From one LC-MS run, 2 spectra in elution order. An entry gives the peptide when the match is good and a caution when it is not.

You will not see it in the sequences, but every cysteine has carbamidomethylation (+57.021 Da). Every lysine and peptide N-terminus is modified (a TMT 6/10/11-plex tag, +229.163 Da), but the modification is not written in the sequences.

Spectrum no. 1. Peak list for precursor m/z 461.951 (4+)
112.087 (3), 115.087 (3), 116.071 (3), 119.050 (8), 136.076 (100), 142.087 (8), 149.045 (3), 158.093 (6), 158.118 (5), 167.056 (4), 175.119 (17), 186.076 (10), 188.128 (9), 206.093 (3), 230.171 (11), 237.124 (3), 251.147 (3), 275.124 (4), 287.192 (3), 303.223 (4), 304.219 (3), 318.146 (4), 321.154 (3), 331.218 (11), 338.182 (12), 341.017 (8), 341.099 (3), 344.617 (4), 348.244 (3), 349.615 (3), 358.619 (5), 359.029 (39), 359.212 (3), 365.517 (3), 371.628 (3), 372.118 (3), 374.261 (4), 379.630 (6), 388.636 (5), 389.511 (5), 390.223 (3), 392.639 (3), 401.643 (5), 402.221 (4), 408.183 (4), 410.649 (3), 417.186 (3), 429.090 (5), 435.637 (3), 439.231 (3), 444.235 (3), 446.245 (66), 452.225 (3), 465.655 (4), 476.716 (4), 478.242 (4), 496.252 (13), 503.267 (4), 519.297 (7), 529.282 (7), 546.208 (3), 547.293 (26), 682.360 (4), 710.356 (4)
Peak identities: 175.119 -> y1 +R | 338.182 -> y2 +Y | 439.231 -> y3 +T | 496.252 -> y4 +G | 410.649 -> y7²⁺ +NGD[Cation:Ca] | 331.218 -> b1 +T | 446.245 -> b2 +D | 547.293 -> b3 +T | 710.356 -> b4 +Y | 158.093 -> y1-NH3 | 321.154 -> y2-NH3 | 478.242 -> y4-H2O | 401.643 -> y7-H2O²⁺ | 529.282 -> b3-H2O | 303.223 -> a1 | 519.297 -> a3 | 682.360 -> a4 | 112.087 -> imm(R-NH3) | 136.076 -> imm(Y) | 230.171 -> tag ion
Top hit: TDTYVTDNGDGTYR with a calcium ion in place of two protons (+37.947 Da); the site is not settled
Estimated probability: 90%

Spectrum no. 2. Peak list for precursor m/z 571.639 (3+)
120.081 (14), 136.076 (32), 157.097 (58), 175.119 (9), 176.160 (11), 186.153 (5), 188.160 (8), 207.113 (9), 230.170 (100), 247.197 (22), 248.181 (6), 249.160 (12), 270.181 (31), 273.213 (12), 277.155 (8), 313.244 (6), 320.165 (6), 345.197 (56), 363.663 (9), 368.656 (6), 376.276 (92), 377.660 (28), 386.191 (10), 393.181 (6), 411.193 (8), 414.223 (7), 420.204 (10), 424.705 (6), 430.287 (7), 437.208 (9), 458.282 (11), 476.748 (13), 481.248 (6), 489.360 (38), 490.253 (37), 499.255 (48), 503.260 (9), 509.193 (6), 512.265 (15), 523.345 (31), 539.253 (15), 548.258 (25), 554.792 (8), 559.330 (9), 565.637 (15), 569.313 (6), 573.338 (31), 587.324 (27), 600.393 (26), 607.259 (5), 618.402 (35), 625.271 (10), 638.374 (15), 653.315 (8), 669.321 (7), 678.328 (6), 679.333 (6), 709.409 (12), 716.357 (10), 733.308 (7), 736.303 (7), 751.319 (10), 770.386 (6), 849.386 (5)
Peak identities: none
Top hit: not identified

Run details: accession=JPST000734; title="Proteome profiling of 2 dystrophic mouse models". The sample is from Mus musculus. Recorded for this sample: strain: C57BL/6 background; material: tibialis anterior muscle; health: mixed: healthy and Duchenne muscular dystrophy models; time: 80 weeks of age; multiplexed genotypes: wild type, mdx, mdx52 (3 mice each); fraction: IEF fraction 07. Proteolytic enzyme: trypsin. Spectra from Q Exactive, fragmentation method HCD.